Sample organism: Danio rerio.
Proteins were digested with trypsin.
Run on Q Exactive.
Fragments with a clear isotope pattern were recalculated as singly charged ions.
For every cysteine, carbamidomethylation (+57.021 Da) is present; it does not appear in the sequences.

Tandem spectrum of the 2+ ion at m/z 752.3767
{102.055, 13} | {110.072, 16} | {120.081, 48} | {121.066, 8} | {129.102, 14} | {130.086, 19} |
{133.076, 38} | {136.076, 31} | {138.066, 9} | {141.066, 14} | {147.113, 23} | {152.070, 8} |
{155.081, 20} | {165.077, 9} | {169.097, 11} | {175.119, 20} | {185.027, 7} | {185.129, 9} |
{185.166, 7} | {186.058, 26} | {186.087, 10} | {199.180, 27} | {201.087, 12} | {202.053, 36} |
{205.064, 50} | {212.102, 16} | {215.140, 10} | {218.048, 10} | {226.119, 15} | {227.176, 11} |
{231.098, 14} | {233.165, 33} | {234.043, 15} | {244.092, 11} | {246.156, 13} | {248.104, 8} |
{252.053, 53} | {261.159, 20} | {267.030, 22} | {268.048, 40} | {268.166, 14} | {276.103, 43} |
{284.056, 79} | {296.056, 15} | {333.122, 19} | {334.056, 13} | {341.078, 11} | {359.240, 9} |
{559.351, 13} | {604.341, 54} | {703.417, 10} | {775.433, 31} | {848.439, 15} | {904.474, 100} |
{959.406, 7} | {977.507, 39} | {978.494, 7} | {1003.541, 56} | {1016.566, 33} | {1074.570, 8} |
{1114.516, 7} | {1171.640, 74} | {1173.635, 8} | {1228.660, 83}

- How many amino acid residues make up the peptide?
  Peptide length = 15 residues.

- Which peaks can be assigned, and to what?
  y1+ +R at 175.12; y2+ +A at 246.16; y3+ +I at 359.24; y5+ +SI at 559.35; y7+ +SE at 775.43; y8+ +E at 904.47; y9+ +V at 1003.54; y10+ +A at 1074.57; y11+ +P at 1171.64; y12+ +G at 1228.66; b2+ +M[Oxidation]G at 205.06; b3+ +A at 276.10; b4+ +G at 333.12; b2-CH4SO+ at 141.07; b3-CH4SO+ at 212.10; a3+ at 248.10; int(GAG) at 186.09; int(AGP) at 226.12; int(PAV) at 268.17; imm(E) at 102.06

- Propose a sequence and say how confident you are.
  M[Oxidation]GAGPAVESESIIAR
Match probability: 99%

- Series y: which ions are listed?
  y1, y2, y3, y5, y7, y8, y9, y10, y11 and y12.